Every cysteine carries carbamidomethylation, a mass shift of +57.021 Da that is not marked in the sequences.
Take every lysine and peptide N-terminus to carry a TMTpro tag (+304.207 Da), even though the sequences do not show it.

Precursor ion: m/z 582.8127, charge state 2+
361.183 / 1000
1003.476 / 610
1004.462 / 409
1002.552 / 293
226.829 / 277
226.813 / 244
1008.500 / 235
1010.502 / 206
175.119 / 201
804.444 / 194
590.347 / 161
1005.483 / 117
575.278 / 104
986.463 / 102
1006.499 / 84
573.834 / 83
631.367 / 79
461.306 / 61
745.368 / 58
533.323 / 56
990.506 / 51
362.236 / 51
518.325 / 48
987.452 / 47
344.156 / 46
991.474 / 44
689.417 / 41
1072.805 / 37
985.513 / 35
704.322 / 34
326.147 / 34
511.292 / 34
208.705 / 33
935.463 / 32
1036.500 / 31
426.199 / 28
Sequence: GVEVDGER, probability 99%
Elemental formula: C42[13C]7H82N12[15N]2O18 | Precursor mass error: +0.1 ppm | Explained intensity: 37% | Bonds covered: 6 of 7 | Protein: Uncharacterized protein (Bd2726, Q6MJP4) | Protein positions: 341-348 | Protein's organism: Bdellovibrio bacteriovorus | Stretches of unproven order: G6-E7
Marked peaks:
* 175.119 = y1
* 344.156 = y3-NH3
* 361.183 = y3
* 362.236 = b1
* 461.306 = b2
* 575.278 = y5
* 590.347 = b3
* 689.417 = b4
* 704.322 = y6
* 804.444 = b5
* 990.506 = b7

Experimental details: Origin (species): Bdellovibrio bacteriovorus HD100. Conditions of this sample: strain: HD100 and K-12 MG1655; material: cell pellet; genotype: wild type; medium: Ca/HEPES buffer. enzyme=trypsin. Instrument for these spectra: Orbitrap Fusion Lumos.